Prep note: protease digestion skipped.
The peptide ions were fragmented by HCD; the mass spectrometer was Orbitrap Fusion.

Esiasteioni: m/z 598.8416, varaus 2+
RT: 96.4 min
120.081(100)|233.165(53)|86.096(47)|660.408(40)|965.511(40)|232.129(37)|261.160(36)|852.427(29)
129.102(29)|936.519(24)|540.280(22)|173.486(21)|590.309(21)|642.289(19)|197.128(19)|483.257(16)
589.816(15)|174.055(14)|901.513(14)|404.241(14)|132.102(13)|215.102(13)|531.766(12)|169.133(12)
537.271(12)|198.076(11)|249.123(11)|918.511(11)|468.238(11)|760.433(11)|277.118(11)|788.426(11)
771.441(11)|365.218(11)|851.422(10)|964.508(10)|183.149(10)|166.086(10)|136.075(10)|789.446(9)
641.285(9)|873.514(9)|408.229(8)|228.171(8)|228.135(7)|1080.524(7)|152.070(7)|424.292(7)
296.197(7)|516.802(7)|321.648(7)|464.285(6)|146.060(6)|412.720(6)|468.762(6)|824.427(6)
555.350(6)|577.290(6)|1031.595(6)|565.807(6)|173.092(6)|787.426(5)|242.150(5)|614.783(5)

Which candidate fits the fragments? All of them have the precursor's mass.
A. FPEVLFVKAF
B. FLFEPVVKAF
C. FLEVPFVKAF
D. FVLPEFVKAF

Candidate B, FLFEPVVKAF.

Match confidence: very strong, 99%
Ions assigned:
86.096,immonium L/I
120.081,immonium F
166.086,y1
169.133,int PV-CO
197.128,int PV
228.171,int VK
233.165,a2
249.123,int FE-CO
261.160,b2
277.118,int FE
296.197,int PVV
365.218,y3
408.229,b3
424.292,int PVVK
464.285,y4
468.762,y8(2+)
537.271,b4
660.408,y6
771.441,y7-H2O
789.446,y7
918.511,y8-H2O
936.519,y8
1031.595,b9